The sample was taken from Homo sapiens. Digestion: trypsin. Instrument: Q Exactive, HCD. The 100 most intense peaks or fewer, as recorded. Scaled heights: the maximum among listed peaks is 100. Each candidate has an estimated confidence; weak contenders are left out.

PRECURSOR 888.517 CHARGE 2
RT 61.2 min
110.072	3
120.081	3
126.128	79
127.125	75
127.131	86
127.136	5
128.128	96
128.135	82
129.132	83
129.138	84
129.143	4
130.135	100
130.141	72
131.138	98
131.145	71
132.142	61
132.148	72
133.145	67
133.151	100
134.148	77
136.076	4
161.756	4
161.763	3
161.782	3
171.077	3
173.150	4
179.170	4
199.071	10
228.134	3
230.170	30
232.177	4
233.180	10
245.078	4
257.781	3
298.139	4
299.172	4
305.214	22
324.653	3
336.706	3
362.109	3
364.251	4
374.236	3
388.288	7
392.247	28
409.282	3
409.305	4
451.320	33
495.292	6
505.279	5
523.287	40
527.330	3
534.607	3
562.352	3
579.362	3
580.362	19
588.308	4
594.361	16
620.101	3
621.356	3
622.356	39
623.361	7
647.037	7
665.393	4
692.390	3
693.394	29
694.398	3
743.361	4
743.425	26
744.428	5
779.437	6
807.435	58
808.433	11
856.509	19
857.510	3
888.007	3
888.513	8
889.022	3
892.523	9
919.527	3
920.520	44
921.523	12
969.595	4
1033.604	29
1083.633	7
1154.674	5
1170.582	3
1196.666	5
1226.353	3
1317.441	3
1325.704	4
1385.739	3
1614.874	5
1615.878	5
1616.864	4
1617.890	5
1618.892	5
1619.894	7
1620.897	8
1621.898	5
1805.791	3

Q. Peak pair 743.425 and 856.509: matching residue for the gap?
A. With a residue mass of 113.084, leucine or isoleucine (L/I) matches the gap of 113.084.

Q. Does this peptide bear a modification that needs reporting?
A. Yes. Modification list: a TMTpro tag on the N-terminus and a TMTpro tag on K10.

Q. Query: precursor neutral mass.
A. Neutral mass = 2 × (m/z − 1.00728) = 1775.019 Da.

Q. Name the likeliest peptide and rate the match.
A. (+304.21)-SMVANLLYEK(+304.21)
Assignment confidence: very strong
Other possibilities: none close

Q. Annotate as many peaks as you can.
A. 126.128 [reporter ion], 127.125 [reporter ion], 127.131 [reporter ion], 127.136 [reporter ion], 128.128 [reporter ion], 128.135 [reporter ion], 129.132 [reporter ion], 129.138 [reporter ion], 129.143 [reporter ion], 130.135 [reporter ion], 130.141 [reporter ion], 131.138 [reporter ion], 131.145 [reporter ion], 132.142 [reporter ion], 132.148 [reporter ion], 133.145 [reporter ion], 133.151 [reporter ion], 134.148 [reporter ion], 136.076 [imm. Y], 228.134 [int NL], 299.172 [int ANL], 305.214 [intact tag], 364.251 [a1], 392.247 [b1], 451.320 [y1], 495.292 [a2], 505.279 [b2-H2O], 523.287 [b2], 562.352 [y2-H2O], 580.362 [y2], 594.361 [a3], 622.356 [b3], 623.361 [b3 M+1], 665.393 [a4], 693.394 [b4], 694.398 [b4 M+1], 743.425 [y3], 744.428 [y3 M+1], 779.437 [a5], 807.435 [b5], 808.433 [b5 M+1], 856.509 [y4], 857.510 [y4 M+1], 888.513 [precursor++], 889.022 [precursor++ M+1], 892.523 [a6], 920.520 [b6], 921.523 [b6 M+1], 969.595 [y5], 1033.604 [b7], 1083.633 [y6], 1154.674 [y7], 1196.666 [b8], 1325.704 [b9]